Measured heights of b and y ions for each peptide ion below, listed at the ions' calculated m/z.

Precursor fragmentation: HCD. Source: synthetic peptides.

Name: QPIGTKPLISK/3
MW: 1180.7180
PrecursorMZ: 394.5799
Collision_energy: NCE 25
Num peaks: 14
147.113 120 y1
234.145 210 y2
279.186 470 y5++
343.234 130 y6++
347.229 150 y3
393.758 50 y7++
422.269 999 y8++
460.313 100 y4
478.811 310 y9++
518.313 40 b10++
527.337 40 y10++
557.366 549 y5
685.461 50 y6
843.530 30 y8

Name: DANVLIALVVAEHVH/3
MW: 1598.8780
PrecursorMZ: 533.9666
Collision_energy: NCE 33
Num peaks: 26
156.077 310 y1
187.071 589 b2
255.145 110 y2
296.646 20 y5++
301.114 779 b3
346.180 130 y6++
392.204 230 y3
395.714 100 y7++
400.183 250 b4
452.256 90 y8++
487.775 200 y9++
513.267 90 b5
521.247 220 y4
544.317 130 y10++
592.284 689 y5
600.859 100 y11++
626.351 50 b6
650.393 30 y12++
691.352 999 y6
697.388 90 b7
790.421 639 y7
810.472 30 b8
903.505 330 y8
974.542 549 y9
1087.626 120 y10
1200.710 50 y11

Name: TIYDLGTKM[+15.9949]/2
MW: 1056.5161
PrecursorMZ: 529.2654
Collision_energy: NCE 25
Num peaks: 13
166.053 100 y1
215.139 340 b2
294.148 40 y2
378.202 30 b3
395.196 20 y3
422.199 70 y7++
452.217 160 y4
493.229 50 b4
565.301 130 y5
606.313 20 b5
680.328 170 y6
843.392 999 y7
892.477 10 b8

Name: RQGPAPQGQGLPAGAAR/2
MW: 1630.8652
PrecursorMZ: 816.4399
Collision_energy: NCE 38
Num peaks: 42
175.119 999 y1
246.156 90 y2
285.167 170 b2
317.193 50 y3
342.188 90 b3
374.215 110 y4
396.709 20 b8++
439.241 30 b4
445.252 60 y5
460.738 20 b9++
489.249 270 b10++
510.278 380 b5
542.305 490 y6
545.791 90 b11++
561.804 160 y12++
594.318 20 b12++
597.323 20 y13++
607.331 50 b6
629.836 20 b13++
645.849 20 y14++
655.389 90 y7
658.347 20 b14++
674.360 50 y15++
712.410 190 y8
729.384 60 b16++
735.390 150 b7
792.411 100 b8
840.469 80 y9
897.490 290 y10
920.470 150 b9
977.491 320 b10
1025.549 70 y11
1090.575 779 b11
1122.601 539 y12
1193.639 50 y13
1258.665 90 b13
1290.691 160 y14
1315.687 80 b14
1347.713 360 y15
1386.724 60 b15
1457.761 170 b16
1475.771 310 y16

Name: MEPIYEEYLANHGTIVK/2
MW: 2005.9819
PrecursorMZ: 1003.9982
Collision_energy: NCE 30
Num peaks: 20
147.113 250 y1
246.181 290 y2
261.090 999 b2
358.143 460 b3
359.265 80 y3
471.227 250 b4
517.334 370 y5
634.291 160 b5
654.393 390 y6
687.357 80 y12++
763.333 60 b6
768.436 280 y7
768.888 270 y13++
839.473 829 y8
873.957 999 y15++
952.557 609 y9
1115.621 549 y10
1244.663 420 y11
1373.706 549 y12
1536.769 589 y13

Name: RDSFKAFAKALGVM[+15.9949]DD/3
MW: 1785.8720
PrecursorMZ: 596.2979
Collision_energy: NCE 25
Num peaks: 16
134.045 182 y1
249.072 817 y2
353.188 272 b6++
396.107 545 y3
426.722 182 b7++
506.236 182 b4
526.288 91 b9++
552.197 91 y5
561.806 182 b10++
618.348 726 b11++
634.331 272 b5
646.859 182 b12++
696.393 999 b13++
705.368 91 b6
769.911 908 b14++
935.450 91 y9

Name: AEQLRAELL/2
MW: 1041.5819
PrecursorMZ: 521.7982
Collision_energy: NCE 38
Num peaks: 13
132.102 370 y1
201.087 370 b2
245.186 160 y2
299.669 30 b5++
329.146 120 b3
598.331 500 b5
601.367 240 y5
669.368 110 b6
714.451 360 y6
798.410 999 b7
842.509 639 y7
911.495 140 b8
971.552 50 y8

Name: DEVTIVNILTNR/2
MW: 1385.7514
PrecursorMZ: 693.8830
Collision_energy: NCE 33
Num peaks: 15
175.119 50 y1
245.077 929 b2
289.162 60 y2
344.145 220 b3
390.210 190 y3
445.193 240 b4
503.294 240 y4
616.378 140 y5
657.345 20 b6
730.421 559 y6
829.489 999 y7
884.472 20 b8
942.573 390 y8
1043.621 659 y9
1142.689 90 y10

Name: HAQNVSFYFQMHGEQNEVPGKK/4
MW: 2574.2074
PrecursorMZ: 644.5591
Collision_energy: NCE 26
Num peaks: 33
147.113 160 y1
209.103 80 b2
275.208 70 y2
275.640 200 b5++
319.156 220 b6++
429.282 979 y4
451.205 729 b4
474.222 80 b8++
528.350 220 y5
543.283 460 y10++
543.600 120 y14+++
550.273 320 b5
597.954 330 y15+++
611.812 140 y11++
637.305 330 b6
646.977 120 y16+++
675.988 170 y17+++
677.333 150 y12++
683.295 150 b17+++
741.362 350 y13++
771.436 90 y7
784.374 440 b7
814.896 819 y14++
838.867 120 b14++
896.428 999 y15++
902.897 210 b15++
947.437 180 b8
959.918 140 b16++
969.962 799 y16++
1013.478 799 y17++
1024.439 370 b17++
1085.559 240 y10
1938.917 60 y16

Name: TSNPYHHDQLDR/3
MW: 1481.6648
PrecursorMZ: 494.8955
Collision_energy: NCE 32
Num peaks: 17
175.119 230 y1
189.087 220 b2
290.146 40 y2
303.130 20 b3
392.191 200 y6++
403.230 60 y3
460.720 659 y7++
531.289 210 y4
542.252 200 y8++
590.778 999 y9++
646.315 250 y5
647.800 290 y10++
691.316 200 y11++
783.374 450 y6
920.433 240 y7
1083.497 60 y8
1180.549 10 y9